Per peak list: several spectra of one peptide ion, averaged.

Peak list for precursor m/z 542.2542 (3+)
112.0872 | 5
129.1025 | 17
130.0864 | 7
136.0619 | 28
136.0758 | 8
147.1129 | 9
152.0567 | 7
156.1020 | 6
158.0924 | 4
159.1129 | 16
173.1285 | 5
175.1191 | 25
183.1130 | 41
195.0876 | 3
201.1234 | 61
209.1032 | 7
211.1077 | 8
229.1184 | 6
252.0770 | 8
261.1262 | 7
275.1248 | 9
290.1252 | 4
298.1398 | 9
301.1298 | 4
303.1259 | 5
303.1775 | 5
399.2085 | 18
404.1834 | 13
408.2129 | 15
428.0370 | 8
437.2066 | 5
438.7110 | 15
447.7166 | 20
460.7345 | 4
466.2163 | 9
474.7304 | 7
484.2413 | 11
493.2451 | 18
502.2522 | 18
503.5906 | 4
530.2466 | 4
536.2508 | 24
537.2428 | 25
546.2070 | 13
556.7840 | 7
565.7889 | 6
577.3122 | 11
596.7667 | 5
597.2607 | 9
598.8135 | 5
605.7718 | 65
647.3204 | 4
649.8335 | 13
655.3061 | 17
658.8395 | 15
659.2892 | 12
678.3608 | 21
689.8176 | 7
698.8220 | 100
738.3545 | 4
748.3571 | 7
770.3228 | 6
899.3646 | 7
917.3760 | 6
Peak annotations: y10++ at 698.8220, y8++ at 605.7718, a2 at 201.1234, y7++ at 537.2428, y1 at 175.1191, precursor-H2O+++ at 536.2508, y9++ at 655.3061, y3 at 546.2070, y4 at 659.2892, y8-NH3++ at 597.2607, y10+++ at 466.2163, b3-H2O at 298.1398, b2-H2O at 211.1077, imm Y at 136.0758, b8-H2O++ at 474.7304, y10-H2O++ at 689.8176, y6-H2O at 899.3646, y11++ at 748.3571, b2 at 229.1184, y6 at 917.3760, y5-H2O at 770.3228, imm R-NH3 at 112.0872, y8-H2O++ at 596.7667, y2 at 303.1775, y9+++ at 437.2066, y1-NH3 at 158.0924
Sequences that fit:
  EVSVHREEIY(ph)QR, 0.99
Chemical formula: C66H106N21O25P
Matched intensity: 52%
Backbone bonds with an ion: 10 of 11
Organism: Escherichia coli

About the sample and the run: Sample: Escherichia coli. MS/MS fragmentation: HCD.